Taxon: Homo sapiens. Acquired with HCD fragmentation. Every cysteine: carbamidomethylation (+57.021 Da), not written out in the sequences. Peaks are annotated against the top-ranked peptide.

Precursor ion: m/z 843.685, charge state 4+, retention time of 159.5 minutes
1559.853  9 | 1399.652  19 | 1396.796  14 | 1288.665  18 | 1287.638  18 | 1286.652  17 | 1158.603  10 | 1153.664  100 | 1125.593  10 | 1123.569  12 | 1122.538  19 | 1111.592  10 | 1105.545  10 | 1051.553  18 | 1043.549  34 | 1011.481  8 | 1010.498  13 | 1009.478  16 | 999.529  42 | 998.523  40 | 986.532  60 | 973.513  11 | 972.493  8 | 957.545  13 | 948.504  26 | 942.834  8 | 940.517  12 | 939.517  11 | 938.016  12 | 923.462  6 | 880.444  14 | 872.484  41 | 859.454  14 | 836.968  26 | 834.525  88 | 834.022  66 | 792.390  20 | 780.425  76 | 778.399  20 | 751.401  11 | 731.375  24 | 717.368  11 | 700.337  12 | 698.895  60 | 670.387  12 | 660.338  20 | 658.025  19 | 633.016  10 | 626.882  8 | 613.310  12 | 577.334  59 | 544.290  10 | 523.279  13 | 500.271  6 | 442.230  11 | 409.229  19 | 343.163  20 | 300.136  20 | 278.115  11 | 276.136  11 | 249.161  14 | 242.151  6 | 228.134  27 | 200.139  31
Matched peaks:
- y3 +PHR, 409.229
- y4 +N, 523.279
- y5 +H, 660.338
- y6 +A, 731.375
- y8 +LL, 957.545
- y10 +PV, 1153.664
- y10²⁺, 577.334
- y12²⁺ +SV, 670.387
- y13 +G, 1396.796
- y13²⁺, 698.895
- y14 +Y, 1559.853
- y14²⁺, 780.425
- y15²⁺ +L, 836.968
- y16²⁺ +A, 872.484
- y17²⁺ +M, 938.016
- y18²⁺ +P, 986.532
- y18³⁺, 658.025
- y19²⁺ +N, 1043.549
- b2 +NL, 228.134
- b3 +D, 343.163
- b4 +V, 442.230
- b6 +FQ, 717.368
- b8 +YE, 1009.478
- b9 +L, 1122.538
- b11 +YN, 1399.652
- y8-NH3, 940.517
- b6-NH3, 700.337
- a2, 200.139
- FQ internal, 276.136
- YN internal, 278.115
- PMA internal, 300.136
Possible sequences:
  NLDVFQYELYNPMALYGSVPVLLAHNPHR selected as M+1 (85%)
Modifications: none | Elemental formula: C156H232N40O42S | Theoretical neutral mass: 3369.6969 Da | Explained intensity: 58% | Protein's organism: Homo sapiens | Order not shown by the fragments: N1-L2, F5-Q6, Y7-E8, S18-V19, P20-V21, P27-R29